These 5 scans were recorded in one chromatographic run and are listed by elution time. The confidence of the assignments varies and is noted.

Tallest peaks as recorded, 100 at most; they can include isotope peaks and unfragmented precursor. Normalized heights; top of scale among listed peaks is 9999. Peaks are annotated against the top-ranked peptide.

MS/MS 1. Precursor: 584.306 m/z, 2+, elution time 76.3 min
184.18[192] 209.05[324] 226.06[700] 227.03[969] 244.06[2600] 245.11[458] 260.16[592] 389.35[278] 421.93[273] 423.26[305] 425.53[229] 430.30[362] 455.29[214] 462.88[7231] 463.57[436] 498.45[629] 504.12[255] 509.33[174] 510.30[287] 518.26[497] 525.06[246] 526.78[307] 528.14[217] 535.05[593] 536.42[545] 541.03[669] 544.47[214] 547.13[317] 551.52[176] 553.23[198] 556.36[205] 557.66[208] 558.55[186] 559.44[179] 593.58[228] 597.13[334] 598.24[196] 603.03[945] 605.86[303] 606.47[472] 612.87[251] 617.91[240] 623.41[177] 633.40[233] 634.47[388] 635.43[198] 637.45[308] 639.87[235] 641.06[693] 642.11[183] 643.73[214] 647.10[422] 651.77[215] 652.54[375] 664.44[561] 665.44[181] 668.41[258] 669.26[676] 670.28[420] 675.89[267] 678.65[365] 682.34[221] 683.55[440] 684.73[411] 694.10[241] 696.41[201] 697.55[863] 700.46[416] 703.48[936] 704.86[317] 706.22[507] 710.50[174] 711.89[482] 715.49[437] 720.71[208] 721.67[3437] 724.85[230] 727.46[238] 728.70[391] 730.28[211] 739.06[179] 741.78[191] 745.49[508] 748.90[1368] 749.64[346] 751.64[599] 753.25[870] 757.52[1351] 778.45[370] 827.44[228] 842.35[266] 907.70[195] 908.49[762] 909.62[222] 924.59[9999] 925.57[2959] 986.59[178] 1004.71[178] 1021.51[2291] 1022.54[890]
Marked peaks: y2 +IQ at 260.16 | y3 +Y at 423.26 | y4 +I at 536.42 | y5 +K at 664.44 | y6 +Y at 827.44 | y7 +P at 924.59 | y7++ at 462.88 | b2 +DQ at 244.06 | b6 at 745.49 | b7 +Y at 908.49 | b8 +I at 1021.51 | b2-H2O at 226.06 | b2-NH3 at 227.03 | b6-H2O at 727.46 | y5 isotope at 665.44 | b7 isotope at 909.62 | y7 isotope at 925.57 | b8 isotope at 1022.54
Possible sequences:
- DQPYKIYIQ	99%

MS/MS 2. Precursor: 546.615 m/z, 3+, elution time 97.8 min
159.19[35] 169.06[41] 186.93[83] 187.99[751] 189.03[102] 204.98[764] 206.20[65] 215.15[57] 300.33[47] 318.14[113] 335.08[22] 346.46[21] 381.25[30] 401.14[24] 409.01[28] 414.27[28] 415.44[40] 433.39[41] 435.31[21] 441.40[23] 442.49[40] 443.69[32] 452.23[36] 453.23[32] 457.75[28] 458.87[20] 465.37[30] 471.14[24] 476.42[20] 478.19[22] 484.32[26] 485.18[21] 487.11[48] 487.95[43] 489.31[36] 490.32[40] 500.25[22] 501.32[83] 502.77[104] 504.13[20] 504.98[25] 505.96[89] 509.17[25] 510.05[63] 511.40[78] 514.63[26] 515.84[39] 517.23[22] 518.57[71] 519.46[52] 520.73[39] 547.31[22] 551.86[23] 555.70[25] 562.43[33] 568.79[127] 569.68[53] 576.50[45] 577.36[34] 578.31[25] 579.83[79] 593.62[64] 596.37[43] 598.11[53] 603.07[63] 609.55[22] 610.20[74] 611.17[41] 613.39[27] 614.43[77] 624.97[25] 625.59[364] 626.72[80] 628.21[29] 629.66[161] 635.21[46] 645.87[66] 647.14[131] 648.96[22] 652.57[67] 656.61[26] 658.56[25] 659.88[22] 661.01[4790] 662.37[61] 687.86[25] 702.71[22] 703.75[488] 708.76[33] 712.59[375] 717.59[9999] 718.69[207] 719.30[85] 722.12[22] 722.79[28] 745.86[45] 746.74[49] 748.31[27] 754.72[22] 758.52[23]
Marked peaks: y1 +W at 204.98 | y12++ at 712.59 | b11++ at 625.59 | b12++ +A at 661.01 | b13++ +L at 717.59
Possible sequences:
- DVEVDGRHVELALW	90%

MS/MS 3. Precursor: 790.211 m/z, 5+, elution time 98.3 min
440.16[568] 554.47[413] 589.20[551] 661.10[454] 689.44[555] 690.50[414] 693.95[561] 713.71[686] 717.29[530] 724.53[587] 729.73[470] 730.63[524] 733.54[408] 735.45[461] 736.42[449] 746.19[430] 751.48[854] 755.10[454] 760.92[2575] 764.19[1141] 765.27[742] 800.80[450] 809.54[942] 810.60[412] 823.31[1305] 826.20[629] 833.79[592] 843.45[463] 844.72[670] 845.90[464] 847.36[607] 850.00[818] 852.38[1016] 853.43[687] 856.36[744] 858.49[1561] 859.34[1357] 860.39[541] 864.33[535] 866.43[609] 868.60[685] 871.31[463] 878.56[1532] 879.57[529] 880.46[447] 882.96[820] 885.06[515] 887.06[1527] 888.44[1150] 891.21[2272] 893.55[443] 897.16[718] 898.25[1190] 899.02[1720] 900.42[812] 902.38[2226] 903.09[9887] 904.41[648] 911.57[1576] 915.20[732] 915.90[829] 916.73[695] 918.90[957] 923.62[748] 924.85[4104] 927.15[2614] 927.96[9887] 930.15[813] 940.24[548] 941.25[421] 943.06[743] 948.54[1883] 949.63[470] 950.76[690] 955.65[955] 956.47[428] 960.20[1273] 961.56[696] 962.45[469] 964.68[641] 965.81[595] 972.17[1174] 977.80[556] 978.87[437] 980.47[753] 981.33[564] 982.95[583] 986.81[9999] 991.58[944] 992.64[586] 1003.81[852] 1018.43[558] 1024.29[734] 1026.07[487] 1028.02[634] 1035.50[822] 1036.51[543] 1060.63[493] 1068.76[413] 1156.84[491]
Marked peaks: y15++ at 858.49 | y18++ +QLL at 1035.50 | y21+++ +DIK at 809.54 | y24+++ +TDE at 924.85 | y25+++ +A at 948.54 | b8 at 878.56 | b9 +L at 991.58 | b18++ at 1003.81 | y7-NH3 at 888.44 | b8 isotope at 879.57
Possible sequences:
- [Acetyl]-AQVGRPNILNATDEDIKQLLAANC[Carbamidomethyl]HIGSKNLEVRM[Oxidation]	98%

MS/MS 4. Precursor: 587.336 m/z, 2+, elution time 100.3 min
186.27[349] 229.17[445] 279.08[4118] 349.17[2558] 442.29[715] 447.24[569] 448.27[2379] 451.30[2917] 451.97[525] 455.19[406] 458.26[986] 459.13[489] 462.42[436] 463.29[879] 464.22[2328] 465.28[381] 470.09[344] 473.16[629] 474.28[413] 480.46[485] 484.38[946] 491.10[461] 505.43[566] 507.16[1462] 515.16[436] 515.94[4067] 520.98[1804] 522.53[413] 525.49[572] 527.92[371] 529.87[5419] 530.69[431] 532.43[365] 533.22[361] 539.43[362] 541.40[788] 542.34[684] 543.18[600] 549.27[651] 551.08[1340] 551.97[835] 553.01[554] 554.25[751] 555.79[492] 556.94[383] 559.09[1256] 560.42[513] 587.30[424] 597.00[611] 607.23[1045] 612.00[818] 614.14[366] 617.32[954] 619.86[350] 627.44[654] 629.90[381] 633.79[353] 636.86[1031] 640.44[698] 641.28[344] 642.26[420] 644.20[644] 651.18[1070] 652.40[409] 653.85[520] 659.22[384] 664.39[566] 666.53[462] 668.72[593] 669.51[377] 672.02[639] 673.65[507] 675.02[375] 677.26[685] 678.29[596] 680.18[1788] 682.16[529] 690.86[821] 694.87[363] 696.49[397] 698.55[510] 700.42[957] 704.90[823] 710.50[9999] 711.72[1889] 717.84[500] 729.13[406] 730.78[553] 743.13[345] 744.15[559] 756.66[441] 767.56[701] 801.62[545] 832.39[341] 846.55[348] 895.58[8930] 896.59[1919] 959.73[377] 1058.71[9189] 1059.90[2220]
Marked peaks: y2 +YP at 279.08 | y4 +GQ at 464.22 | y7 +RLL at 846.55 | y9 +LV at 1058.71 | b2 +DL at 229.17 | b4 +VR at 484.38 | b6 +LL at 710.50 | b7 +G at 767.56 | b8 +Q at 895.58 | b8++ at 448.27 | y4-NH3 at 447.24 | y9++ or b9++ at 529.87 | y4 isotope at 465.28 | b8 isotope at 896.59 | y9 isotope at 1059.90
Possible sequences:
- DLVRLLGQYP	65%
- LDVRLLGQYP	35%
The order of two neighbouring residues is in doubt.

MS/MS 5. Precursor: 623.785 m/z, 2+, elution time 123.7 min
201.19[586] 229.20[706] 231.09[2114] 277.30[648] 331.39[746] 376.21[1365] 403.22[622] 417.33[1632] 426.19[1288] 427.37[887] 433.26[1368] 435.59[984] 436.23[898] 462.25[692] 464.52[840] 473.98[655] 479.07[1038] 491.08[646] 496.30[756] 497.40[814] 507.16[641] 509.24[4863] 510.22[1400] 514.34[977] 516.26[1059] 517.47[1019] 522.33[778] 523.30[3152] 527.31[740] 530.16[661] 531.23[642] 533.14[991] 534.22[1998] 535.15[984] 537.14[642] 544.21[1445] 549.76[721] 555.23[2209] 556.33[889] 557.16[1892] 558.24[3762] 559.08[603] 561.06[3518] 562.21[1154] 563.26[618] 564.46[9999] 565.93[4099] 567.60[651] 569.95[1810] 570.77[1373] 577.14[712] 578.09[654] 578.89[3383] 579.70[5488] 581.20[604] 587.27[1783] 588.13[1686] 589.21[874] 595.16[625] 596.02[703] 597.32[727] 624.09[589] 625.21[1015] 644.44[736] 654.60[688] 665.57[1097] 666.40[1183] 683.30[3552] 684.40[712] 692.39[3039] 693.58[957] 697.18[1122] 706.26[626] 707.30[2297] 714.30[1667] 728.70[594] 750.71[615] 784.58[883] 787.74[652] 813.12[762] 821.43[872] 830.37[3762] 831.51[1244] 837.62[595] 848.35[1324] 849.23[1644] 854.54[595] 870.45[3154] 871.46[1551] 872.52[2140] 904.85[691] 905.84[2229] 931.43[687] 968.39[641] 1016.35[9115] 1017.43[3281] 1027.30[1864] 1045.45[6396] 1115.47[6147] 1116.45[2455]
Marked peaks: y2 +VL at 231.09 | y4 +GE at 417.33 | y5 +F at 564.46 | y6 +Q at 692.39 | y7 +E at 821.43 | b3 +DYF at 426.19 | b4 +E at 555.23 | b5 +Q at 683.30 | b6 +F at 830.37 | b8 +GE at 1016.35 | b9 +V at 1115.47 | b4-H2O at 537.14 | a4 at 527.31 | b4 isotope at 556.33 | b5 isotope at 684.40 | y6 isotope at 693.58 | b6 isotope at 831.51 | b8 isotope at 1017.43 | b9 isotope at 1116.45
Possible sequences:
- DYFEQFGEVL	99%

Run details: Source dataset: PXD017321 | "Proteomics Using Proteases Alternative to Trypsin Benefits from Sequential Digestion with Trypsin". Species: Schizosaccharomyces pombe OY26. Conditions of this sample: strain: oy26; material: whole cell lysate; extract: in-gel digest with AspN. enzyme=Asp-N. Mass spectrometer: LTQ Orbitrap Elite. Fragmentation method: CID. Expect fragment mass errors of up to 0.5 m/z.